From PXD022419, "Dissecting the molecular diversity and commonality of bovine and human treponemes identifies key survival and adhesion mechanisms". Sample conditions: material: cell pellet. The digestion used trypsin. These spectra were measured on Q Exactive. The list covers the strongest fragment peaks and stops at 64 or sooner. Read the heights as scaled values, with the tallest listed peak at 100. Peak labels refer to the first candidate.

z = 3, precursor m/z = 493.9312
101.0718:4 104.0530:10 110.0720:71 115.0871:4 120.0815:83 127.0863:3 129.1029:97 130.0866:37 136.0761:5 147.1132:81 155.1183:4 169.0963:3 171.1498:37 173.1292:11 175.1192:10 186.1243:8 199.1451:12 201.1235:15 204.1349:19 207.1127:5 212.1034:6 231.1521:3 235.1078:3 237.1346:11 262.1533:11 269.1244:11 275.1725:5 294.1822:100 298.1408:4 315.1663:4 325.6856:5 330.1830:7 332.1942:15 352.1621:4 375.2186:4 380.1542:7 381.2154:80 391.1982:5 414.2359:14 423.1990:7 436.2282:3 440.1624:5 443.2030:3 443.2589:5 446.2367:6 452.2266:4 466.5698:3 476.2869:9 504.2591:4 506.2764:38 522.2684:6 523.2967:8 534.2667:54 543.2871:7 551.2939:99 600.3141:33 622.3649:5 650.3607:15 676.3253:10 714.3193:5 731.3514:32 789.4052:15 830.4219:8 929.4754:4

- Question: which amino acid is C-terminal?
  K, that is, lysine.

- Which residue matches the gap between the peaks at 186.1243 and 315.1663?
  Gap 129.0420: glutamate (E), residue mass 129.0426.

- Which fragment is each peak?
  - Imm-M, 104.0530
- Imm-H, 110.0720
- y1-H2O, 129.1029
- y1-NH3, 130.0866
- y1, 147.1132
- b2-NH3, 169.0963
- int(VV-CO), 171.1498
- b2, 186.1243
- int(VV), 199.1451
- y2, 204.1349
- int(PN), 212.1034
- int(VH), 237.1346
- int(GPN), 269.1244
- y3, 275.1725
- b3-NH3, 298.1408
- b3, 315.1663
- b6^2+, 325.6856
- int(VVM), 330.1830
- y4, 332.1942
- b7^2+, 375.2186
- b4, 414.2359
- int(GEVH), 423.1990
- y5, 446.2367
- a5, 523.2967
- b5-NH3, 534.2667
- y6, 543.2871
- b5, 551.2939
- y7, 600.3141
- a6, 622.3649
- b6, 650.3607
- y8-NH3, 714.3193
- y8, 731.3514
- y9, 830.4219

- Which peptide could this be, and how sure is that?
  1. KGEVHVVMGPNGAGK, 99%

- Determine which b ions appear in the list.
  b2, b3, b4, b5, b6 and b7.

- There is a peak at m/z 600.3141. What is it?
  m/z 600.3141 is labelled y7, which refers to the last 7 residues (GPNGAGK), charge 1+.

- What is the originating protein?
  Component of SufBCD complex, ATP-binding component of ABC superfamily (sufC, A0A0B7GTI4, Treponema phagedenis), residues 29 to 43 (shared; other genes: 1).

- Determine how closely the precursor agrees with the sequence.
  Using the theoretical m/z of 493.9294, one obtains an error of +3.6 ppm.